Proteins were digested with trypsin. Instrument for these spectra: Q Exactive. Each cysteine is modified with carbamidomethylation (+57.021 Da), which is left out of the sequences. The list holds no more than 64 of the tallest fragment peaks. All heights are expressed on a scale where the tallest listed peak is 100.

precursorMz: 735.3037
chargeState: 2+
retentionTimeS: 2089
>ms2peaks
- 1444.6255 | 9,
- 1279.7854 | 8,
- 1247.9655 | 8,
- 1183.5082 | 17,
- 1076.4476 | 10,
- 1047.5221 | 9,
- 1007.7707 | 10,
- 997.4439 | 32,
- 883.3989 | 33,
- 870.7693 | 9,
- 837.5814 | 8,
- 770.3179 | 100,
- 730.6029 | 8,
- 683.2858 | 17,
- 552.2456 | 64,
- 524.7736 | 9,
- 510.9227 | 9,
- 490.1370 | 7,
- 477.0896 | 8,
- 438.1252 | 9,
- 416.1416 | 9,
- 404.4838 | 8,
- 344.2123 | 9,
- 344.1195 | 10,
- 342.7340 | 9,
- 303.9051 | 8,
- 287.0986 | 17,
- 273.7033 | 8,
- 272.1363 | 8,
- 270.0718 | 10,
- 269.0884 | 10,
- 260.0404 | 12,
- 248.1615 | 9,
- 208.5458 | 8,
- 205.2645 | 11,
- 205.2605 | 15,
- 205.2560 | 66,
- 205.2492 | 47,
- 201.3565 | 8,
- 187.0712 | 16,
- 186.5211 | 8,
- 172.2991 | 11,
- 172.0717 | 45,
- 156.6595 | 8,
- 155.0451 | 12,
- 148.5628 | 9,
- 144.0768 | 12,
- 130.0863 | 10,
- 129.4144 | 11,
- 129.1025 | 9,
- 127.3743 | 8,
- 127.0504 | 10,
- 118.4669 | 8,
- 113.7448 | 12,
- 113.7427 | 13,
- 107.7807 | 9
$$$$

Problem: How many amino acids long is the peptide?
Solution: It has 14 residues.

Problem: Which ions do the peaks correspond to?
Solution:
248.1615  y2
552.2456  y5
683.2858  y6
770.3179  y7
883.3989  y8
997.4439  y9
1183.5082  y11
172.0717  b2
287.0986  b3
344.1195  b4
129.1025  y1-H2O
130.0863  y1-NH3
155.0451  b2-NH3
269.0884  b3-H2O
270.0718  b3-NH3
144.0768  a2
187.0712  int GE
416.1416  int DGEN

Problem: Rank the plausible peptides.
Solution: NGDGENLSMGCSTK
Estimated probability: 0.99

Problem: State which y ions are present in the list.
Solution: y2, y5, y6, y7, y8, y9 and y11.

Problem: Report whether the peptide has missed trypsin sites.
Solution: No missed cleavages.

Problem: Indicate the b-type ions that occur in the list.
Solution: b2, b3 and b4.

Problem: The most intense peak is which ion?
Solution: Assignment for m/z 770.3179: y7, i.e. the last 7 residues (SMGCSTK), charge 1+.